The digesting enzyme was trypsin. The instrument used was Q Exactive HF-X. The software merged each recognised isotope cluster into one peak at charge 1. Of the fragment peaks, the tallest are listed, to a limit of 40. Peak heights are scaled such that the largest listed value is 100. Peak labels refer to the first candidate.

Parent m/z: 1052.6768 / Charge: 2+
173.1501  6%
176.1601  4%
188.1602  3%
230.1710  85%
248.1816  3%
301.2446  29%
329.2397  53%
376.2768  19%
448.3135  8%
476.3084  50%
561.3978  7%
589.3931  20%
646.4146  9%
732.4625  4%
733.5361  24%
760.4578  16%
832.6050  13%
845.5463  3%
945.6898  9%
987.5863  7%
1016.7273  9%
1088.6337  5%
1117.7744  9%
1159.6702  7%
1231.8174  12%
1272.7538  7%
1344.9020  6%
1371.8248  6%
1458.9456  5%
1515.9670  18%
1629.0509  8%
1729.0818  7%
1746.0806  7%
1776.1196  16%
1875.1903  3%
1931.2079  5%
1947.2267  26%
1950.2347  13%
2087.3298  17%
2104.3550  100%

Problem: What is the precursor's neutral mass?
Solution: 2103.339 Da. Working: subtract the proton mass 1.00728 from the m/z, then multiply by 2.

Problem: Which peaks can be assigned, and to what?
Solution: cleaved tag 230.17; a1 301.24; b1 329.24; y1 376.28; a2 448.31; b2 476.31; a3 561.40; b3 589.39; b4 646.41; a5 732.46; y2 733.54; b5 760.46; y3 832.61; y4 945.69; b7 987.59; y5 1016.73; b8 1088.63; y6 1117.77; b9 1159.67; y7 1231.82; b10 1272.75; y8 1344.90; b11 1371.82; y9 1458.95; y10 1515.97; y11 1629.05; b12 1729.08; y12 1776.12; precursor 2104.36

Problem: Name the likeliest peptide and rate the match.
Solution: {"[TMT6plex]-VFIGNLNTALVK[TMT6plex]K[TMT6plex]": "90%", "[TMT6plex]-VFIGNLNTAIVK[TMT6plex]K[TMT6plex]": "10%"}